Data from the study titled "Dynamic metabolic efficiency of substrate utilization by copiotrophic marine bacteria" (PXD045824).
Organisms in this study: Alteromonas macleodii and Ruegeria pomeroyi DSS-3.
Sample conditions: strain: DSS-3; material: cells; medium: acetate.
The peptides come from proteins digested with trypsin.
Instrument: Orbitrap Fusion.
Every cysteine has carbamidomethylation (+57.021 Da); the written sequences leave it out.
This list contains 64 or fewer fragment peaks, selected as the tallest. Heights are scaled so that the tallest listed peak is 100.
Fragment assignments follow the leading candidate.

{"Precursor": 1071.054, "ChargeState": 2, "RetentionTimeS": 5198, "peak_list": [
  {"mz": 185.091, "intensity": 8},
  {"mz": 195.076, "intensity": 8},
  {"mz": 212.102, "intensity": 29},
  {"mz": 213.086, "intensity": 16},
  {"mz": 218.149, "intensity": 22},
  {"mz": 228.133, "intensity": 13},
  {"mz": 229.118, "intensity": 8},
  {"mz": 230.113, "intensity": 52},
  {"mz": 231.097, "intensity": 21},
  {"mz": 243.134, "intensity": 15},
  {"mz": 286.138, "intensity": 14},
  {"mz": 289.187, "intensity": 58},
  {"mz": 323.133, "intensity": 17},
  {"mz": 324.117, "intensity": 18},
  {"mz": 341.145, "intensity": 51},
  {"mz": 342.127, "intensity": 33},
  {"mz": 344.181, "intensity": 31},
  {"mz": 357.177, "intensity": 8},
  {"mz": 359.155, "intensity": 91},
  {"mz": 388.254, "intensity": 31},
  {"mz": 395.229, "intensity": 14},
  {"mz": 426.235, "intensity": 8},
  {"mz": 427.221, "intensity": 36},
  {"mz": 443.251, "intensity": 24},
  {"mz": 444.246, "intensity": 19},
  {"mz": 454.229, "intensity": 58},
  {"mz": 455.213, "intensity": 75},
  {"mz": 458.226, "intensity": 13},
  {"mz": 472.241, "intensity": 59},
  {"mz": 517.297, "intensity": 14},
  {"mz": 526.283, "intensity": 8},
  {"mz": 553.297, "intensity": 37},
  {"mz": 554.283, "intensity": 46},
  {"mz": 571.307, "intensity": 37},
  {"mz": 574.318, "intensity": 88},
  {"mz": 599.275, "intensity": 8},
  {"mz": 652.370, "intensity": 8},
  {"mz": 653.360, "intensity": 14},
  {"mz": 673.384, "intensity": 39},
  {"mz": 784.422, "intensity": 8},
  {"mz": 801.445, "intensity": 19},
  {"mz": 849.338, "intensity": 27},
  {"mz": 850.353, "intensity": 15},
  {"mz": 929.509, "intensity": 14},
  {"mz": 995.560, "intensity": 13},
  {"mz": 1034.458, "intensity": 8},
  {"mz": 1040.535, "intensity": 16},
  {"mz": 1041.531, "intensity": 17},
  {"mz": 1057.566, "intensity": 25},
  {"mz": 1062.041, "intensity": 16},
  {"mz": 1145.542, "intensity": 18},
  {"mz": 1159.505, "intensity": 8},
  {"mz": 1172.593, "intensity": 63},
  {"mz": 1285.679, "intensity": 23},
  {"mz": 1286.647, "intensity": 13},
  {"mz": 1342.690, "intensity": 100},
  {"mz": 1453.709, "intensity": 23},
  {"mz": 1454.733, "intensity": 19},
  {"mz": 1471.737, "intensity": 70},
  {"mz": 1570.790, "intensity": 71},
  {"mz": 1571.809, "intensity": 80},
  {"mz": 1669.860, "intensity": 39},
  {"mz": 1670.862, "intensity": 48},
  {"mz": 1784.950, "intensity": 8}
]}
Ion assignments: 218.149 -> y2 | 289.187 -> y3 | 388.254 -> y4 | 517.297 -> y5 | 574.318 -> y6 | 673.384 -> y7 | 801.445 -> y8 | 929.509 -> y9 | 1057.566 -> y10 | 1172.593 -> y11 | 1285.679 -> y12 | 1342.690 -> y13 | 1471.737 -> y14 | 1570.790 -> y15 | 1669.860 -> y16 | 230.113 -> b2 | 359.155 -> b3 | 472.241 -> b4 | 571.307 -> b5 | 784.422 -> y8-NH3 | 1040.535 -> y10-NH3 | 1453.709 -> y14-H2O | 212.102 -> b2-H2O | 213.086 -> b2-NH3 | 341.145 -> b3-H2O | 342.127 -> b3-NH3 | 454.229 -> b4-H2O | 455.213 -> b4-NH3 | 553.297 -> b5-H2O | 554.283 -> b5-NH3 | 652.370 -> b6-H2O | 444.246 -> a4 | 1062.041 -> parent-H2O^2 | 228.133 -> int(QV) | 229.118 -> int(VE) | 231.097 -> int(TE) | 243.134 -> int(EI) | 286.138 -> int(VEG) | 344.181 -> int(TEI) | 357.177 -> int(IDQ) | 443.251 -> int(TEIV) | 1041.531 -> y10-NH3 isotope | 1670.862 -> y16 isotope
Putative peptide: QTEIVVEGIDQQQVGEVAAK
Probability correct: 99%
Runners-up: none
PTMs: none; Bond coverage: 17 of 19; Organism: Ruegeria pomeroyi; Residues whose order the peaks leave open: Q1-T2, A19-K20